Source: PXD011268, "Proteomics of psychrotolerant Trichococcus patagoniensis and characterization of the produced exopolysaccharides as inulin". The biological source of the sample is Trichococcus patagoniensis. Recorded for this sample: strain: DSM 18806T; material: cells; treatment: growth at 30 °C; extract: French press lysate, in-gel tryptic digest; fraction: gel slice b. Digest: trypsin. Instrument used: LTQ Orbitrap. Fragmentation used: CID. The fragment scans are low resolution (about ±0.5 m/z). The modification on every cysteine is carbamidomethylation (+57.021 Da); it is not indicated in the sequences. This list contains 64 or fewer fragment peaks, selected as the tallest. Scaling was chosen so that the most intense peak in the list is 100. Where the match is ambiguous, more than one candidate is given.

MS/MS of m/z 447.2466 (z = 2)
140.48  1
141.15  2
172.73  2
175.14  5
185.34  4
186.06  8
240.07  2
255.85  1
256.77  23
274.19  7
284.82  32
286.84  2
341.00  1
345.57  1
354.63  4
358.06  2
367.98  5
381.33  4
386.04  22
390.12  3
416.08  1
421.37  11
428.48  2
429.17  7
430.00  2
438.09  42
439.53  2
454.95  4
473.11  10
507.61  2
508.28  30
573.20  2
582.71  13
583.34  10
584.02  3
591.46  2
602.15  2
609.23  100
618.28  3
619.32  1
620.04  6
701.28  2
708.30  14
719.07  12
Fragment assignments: 609.23 y5, 438.09 prec-H2O++, 284.82 b4, 508.28 y4, 386.04 b5, 708.30 y6, 719.07 b8, 421.37 y3, 473.11 b6, 186.06 b3, 274.19 y2, 620.04 b7, 367.98 b5-H2O, 175.14 y1, 354.63 y6++, 390.12 y7++, 358.06 a5, 602.15 b7-H2O, 701.28 b8-H2O
Best candidate: GGAVTSFVR
Confidence: 99%
Modified residues: none
Elemental formula: C39H64N12O12
Bonds covered: 7 of 8
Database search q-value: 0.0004
Protein match: Elongation factor Ts (tsf, A0A2T5IK99)
Position in protein: 261-269
Precursor neutral mass: 892.479 Da
Stretches of unproven order: none